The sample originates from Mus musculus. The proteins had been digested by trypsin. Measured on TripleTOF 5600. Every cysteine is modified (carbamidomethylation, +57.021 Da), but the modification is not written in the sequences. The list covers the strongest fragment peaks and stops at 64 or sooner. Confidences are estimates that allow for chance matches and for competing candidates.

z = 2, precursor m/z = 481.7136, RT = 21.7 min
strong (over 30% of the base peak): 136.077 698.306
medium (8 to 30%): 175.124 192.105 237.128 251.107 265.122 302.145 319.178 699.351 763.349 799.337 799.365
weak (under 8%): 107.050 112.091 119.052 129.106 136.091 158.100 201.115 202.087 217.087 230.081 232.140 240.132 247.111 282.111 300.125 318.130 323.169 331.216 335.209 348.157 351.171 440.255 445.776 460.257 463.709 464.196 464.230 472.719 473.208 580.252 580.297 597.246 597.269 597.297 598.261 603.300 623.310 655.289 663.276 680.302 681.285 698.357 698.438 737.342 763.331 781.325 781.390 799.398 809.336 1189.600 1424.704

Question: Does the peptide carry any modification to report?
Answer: No modification to report.

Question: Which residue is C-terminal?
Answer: Arginine [R].

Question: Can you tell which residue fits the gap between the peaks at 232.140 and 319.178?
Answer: Taking the difference yields 87.038, in agreement with serine (S), residue mass 87.032.

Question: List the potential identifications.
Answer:
* YTTDYSGR: 0.99

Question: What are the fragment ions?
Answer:
mz,ion
136.077,imm. Y
175.124,y1+
232.140,y2+
237.128,a2+
247.111,b2-H2O+
251.107,internal YS
265.122,b2+
300.125,internal TTD-H2O
302.145,y3-NH3+
318.130,internal TTD
319.178,y3+
348.157,b3-H2O+
464.230,y4-H2O+
472.719,precursor-H2O++
473.208,precursor-NH3++
580.252,y5-NH3+
597.269,y5+
680.302,y6-H2O+
681.285,y6-NH3+
698.306,y6+
799.365,y7+